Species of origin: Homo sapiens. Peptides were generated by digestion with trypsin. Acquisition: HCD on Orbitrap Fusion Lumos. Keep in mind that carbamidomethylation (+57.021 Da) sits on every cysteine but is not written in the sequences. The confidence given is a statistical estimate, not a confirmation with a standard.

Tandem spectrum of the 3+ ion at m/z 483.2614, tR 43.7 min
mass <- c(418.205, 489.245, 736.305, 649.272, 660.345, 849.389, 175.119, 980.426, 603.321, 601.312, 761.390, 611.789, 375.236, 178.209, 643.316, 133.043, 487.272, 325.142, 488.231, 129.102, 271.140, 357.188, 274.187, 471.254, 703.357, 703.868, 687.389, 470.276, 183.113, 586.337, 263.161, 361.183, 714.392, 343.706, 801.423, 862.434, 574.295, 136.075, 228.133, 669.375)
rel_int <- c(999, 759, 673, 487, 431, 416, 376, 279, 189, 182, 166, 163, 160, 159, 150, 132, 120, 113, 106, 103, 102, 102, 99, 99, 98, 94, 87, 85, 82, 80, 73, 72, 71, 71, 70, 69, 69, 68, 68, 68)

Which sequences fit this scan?
VK(gg)LMTTGNNTVR, very strong

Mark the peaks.
y1+ = 175.12 | y2+ = 274.19 | y3+ = 375.24 | b8-H2O++ = 471.25 | K(gg)LM internal = 487.27 | y9-H2O++ = 488.23 | b4+ = 586.34 | y5+ = 603.32 | y6-NH3+ = 643.32 | y6+ = 660.35 | b5-H2O+ = 669.38 | b5+ = 687.39 | y7+ = 761.39 | y8+ = 862.43

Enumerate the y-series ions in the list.
y1, y2, y3, y5, y6, y7 and y8.